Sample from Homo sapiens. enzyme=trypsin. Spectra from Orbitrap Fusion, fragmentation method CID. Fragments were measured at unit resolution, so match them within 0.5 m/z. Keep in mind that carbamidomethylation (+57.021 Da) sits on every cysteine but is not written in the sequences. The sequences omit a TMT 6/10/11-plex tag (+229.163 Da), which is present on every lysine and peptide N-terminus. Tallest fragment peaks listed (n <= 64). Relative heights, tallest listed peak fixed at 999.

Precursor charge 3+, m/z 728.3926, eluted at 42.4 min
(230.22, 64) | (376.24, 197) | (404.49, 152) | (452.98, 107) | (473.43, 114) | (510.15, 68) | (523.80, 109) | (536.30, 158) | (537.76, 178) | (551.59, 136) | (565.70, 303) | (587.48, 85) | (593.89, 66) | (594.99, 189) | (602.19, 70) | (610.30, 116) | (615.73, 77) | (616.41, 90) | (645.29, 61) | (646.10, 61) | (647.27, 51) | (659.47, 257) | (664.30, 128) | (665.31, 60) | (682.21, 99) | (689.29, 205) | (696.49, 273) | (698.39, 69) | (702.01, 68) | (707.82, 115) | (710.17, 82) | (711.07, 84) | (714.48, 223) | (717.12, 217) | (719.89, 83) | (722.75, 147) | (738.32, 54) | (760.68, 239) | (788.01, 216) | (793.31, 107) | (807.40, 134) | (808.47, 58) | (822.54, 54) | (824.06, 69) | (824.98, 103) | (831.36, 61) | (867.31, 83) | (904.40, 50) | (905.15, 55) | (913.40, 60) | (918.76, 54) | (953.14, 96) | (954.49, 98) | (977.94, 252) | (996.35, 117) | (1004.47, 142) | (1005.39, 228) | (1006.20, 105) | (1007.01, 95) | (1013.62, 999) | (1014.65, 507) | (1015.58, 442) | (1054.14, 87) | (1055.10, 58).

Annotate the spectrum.
mz,ion
376.24,y1 +K
536.30,y2 +C
664.30,y3 +Q
793.31,y4 +E
689.29,y9++
587.48,b1 +K
807.40,b3 +YG
404.49,b3++
452.98,b4++ +P
565.70,b6++ +PQ
615.73,b7++ +T
760.68,b9++ +CE
665.31,y3 iso1
808.47,b3 iso1

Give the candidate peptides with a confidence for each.
KYGPPQTCEQCK, 0.99

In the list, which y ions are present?
y1, y2, y3, y4 and y9.